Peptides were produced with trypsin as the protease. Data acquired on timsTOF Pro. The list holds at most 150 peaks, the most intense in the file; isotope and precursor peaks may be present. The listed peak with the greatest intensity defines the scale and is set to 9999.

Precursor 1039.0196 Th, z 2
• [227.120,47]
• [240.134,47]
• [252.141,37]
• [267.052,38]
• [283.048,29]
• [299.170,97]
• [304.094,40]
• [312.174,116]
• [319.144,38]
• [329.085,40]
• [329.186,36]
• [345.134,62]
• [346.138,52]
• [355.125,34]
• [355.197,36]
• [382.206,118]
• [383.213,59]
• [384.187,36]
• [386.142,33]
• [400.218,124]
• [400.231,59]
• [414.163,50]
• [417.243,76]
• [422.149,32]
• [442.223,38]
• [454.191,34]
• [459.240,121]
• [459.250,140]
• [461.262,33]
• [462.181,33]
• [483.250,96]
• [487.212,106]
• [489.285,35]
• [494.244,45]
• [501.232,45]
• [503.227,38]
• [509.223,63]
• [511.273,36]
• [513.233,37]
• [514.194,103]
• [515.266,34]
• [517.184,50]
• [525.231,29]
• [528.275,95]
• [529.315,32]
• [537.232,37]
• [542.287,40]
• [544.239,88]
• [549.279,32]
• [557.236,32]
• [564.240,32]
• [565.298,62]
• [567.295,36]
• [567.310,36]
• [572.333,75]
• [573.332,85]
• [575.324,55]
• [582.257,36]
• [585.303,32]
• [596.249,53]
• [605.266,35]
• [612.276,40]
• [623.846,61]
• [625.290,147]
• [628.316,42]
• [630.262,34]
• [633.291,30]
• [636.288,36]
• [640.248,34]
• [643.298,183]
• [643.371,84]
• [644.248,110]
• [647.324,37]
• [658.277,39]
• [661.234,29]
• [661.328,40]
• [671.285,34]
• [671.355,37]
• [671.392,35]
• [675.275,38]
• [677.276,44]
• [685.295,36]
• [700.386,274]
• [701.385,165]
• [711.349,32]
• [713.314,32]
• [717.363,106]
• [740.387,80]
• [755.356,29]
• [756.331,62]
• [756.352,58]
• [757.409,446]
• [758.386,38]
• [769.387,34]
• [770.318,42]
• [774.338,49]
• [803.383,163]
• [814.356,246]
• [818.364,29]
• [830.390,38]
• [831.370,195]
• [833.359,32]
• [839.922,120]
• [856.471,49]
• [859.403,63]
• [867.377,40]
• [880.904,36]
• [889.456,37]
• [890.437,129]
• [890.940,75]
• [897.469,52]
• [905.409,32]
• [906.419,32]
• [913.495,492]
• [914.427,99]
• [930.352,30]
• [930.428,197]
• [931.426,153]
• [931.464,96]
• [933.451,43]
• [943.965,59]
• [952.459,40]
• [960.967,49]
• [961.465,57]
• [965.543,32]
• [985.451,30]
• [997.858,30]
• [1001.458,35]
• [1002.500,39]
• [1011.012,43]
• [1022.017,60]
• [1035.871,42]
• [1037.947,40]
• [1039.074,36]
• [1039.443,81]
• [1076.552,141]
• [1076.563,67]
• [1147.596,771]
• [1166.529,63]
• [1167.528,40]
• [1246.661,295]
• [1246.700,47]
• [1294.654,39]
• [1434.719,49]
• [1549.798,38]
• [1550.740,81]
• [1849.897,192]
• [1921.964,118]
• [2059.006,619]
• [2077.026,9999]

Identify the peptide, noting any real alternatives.
GVAATQDGMVAYGVGGALFHR
How sure: confident, 99%
Close rivals: none

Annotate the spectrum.
b4 at 299.17 | internal DGM at 304.09 | y2 at 312.17 | b5-H2O at 382.21 | b5 at 400.22 | y3-NH3 at 442.22 | y3 at 459.25 | b6 at 528.28 | y4 at 572.33 | y12 2+ at 623.85 | b7-H2O at 625.29 | b7 at 643.30 | y5 at 643.37 | y6 at 700.39 | y6 isotope at 701.39 | y7-NH3 at 740.39 | y7 at 757.41 | y16-H2O 2+ at 830.39 | b9 at 831.37 | y8 at 856.47 | y9 at 913.50 | b10 at 930.43 | b10 isotope at 931.43 | y19-NH3 2+ at 952.46 | y19 2+ at 960.97 | y19 2+ isotope at 961.47 | b11 at 1001.46 | y10 at 1076.55 | y11 at 1147.60 | y12 at 1246.66 | y14 at 1434.72 | y18 at 1849.90 | p at 2077.03

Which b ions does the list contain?
b4, b5, b6, b7, b9, b10 and b11.

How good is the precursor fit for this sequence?
The mass error is +1.7 ppm, as the calculated m/z is 1039.0178.

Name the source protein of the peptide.
TonB-dependent receptor (CCNA_03248, A0A0H3CB68), residues 478 to 498.